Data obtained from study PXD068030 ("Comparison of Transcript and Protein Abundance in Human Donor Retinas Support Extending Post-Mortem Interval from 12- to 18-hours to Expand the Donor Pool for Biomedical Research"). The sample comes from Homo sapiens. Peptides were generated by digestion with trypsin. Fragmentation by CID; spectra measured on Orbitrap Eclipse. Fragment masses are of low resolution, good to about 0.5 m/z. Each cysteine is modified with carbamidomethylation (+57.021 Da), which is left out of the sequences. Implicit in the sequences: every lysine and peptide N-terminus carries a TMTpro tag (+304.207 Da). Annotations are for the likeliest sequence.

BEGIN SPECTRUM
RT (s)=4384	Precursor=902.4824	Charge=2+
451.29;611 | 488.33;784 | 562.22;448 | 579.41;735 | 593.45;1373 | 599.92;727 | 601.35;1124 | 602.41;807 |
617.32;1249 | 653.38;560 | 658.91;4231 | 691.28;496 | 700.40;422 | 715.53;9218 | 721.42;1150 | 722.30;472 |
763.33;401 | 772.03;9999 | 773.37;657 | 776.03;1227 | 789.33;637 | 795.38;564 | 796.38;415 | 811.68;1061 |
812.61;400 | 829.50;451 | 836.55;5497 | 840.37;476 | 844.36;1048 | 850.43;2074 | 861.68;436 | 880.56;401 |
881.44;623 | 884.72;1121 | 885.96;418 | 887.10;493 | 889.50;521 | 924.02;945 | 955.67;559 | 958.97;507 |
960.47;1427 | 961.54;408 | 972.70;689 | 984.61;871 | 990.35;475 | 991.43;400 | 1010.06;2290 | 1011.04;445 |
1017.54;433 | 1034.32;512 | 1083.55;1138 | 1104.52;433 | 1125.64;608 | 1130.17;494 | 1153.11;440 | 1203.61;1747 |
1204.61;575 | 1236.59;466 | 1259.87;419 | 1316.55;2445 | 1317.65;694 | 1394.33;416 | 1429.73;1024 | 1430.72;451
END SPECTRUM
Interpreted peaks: 488.33: y4 | 601.35: y5 | 700.40: y6 | 844.36: y8 | 1083.55: y11 | 721.42: b4 | 889.50: b6 | 960.47: b7 | 1017.54: b8 | 1104.52: b9 | 1203.61: b10 | 1316.55: b11 | 1429.73: b12 | 579.41: a3 | 722.30: b4 13C | 961.54: b7 13C | 1204.61: b10 13C | 1317.65: b11 13C | 1430.72: b12 13C
Putative peptide: ACANPAAGSVILLEN
Match confidence: probable
Mods: only the fixed ones
Formula: C71[13C]7H131N19[15N]2O25S
Monoisotopic mass: 1802.9521 Da
Mass error: -1.0 ppm
Matched intensity: 23%
Backbone bonds with an ion: 8 of 14
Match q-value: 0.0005
Protein: Phosphoglycerate kinase 1 (PGK1, P00558)
Protein positions: 107-121
Measured neutral mass: 1802.950 Da